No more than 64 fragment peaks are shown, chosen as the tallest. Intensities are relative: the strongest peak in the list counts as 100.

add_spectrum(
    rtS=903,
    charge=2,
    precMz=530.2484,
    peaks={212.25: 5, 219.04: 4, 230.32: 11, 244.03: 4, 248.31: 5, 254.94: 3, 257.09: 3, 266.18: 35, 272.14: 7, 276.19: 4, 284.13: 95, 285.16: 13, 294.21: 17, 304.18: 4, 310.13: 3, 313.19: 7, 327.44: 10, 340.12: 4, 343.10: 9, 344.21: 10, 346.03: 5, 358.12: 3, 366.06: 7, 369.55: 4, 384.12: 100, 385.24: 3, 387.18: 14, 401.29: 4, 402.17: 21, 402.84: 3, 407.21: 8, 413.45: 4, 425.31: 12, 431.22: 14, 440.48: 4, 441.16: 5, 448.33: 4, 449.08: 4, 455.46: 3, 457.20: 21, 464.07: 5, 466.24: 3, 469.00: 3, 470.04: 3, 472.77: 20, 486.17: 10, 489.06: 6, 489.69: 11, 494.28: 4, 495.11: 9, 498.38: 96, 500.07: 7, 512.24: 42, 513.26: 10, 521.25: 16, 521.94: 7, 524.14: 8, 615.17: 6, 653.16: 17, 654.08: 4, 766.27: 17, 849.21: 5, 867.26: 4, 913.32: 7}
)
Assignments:
- 384.12: b6++
- 457.20: b7++
- 472.77: y7++
- 653.16: b5+
- 766.27: b6+
- 294.21: y2+
- 521.25: precursor-H2O++
- 387.18: b3+
- 407.21: y3+
- 524.14: b4+
- 913.32: b7+
- 272.14: b2+
- 244.03: a2+
- 276.19: y2-H2O+
- 654.08: b5+ M+1
Peptide candidates:
1. DRDHELM[Oxidation]K - 99%
Modified residues: oxidation on M7
Calculated mass: 1058.4815 Da
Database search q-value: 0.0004
Taxon: Bacillus subtilis
Residues the ladder does not order: none

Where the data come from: The sample is from Bacillus subtilis subsp. subtilis NCIB 3610 = ATCC 6051 = DSM 10. Sample conditions: strain: NCIB 3610; material: pellicle biofilm cells; time: 28 h. Proteins were proteolysed with trypsin. Precursor fragmentation: HCD. Low-resolution MS/MS; allow 0.5 m/z on fragment masses.